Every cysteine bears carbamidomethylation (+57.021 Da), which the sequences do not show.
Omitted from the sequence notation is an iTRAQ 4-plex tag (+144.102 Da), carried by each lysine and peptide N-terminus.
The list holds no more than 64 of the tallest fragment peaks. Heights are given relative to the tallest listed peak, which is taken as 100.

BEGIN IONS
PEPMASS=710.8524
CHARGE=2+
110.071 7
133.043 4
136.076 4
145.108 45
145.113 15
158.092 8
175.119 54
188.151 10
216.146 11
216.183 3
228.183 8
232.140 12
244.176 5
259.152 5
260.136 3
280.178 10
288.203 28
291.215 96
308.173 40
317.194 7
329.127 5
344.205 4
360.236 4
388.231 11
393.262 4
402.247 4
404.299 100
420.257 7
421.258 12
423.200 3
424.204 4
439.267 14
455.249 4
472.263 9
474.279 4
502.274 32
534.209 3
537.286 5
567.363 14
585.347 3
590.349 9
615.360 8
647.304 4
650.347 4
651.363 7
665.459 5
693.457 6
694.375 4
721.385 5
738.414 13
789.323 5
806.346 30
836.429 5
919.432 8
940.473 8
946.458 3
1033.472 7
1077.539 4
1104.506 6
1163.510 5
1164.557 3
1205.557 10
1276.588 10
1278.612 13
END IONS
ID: ATANLPACSTDR (almost certain, 99%)
Modified residues: only the fixed ones | Mass error: +0.3 ppm | Share of listed intensity explained: 33% | Bonds covered: 6 of 11 | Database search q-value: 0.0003 | Protein: Ubiquitin-associated domain-containing protein 1 (Ubac1, Q8VDI7) | Position in protein: 127-138 | Taxon: Mus musculus | Residues whose order the peaks leave open: P6-D11
Peaks accounted for: 175.119 -> y1 | 806.346 -> y7 | 919.432 -> y8 | 1033.472 -> y9 | 1104.506 -> y10 | 1205.557 -> y11 | 216.146 -> b1 | 317.194 -> b2 | 388.231 -> b3 | 502.274 -> b4 | 615.360 -> b5 | 158.092 -> y1-NH3 | 789.323 -> y7-NH3 | 188.151 -> a1 | 360.236 -> a3 | 474.279 -> a4 | 329.127 -> int. PAC | 133.043 -> Imm-C(cam) | 145.108 -> intact tag

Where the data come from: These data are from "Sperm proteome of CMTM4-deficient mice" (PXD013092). The sample under study is from Mus musculus. Sample conditions: material: sperm; itraq mix: Cmtm4 knockout and wild type. For digestion, trypsin was used. Spectra were acquired on Q Exactive.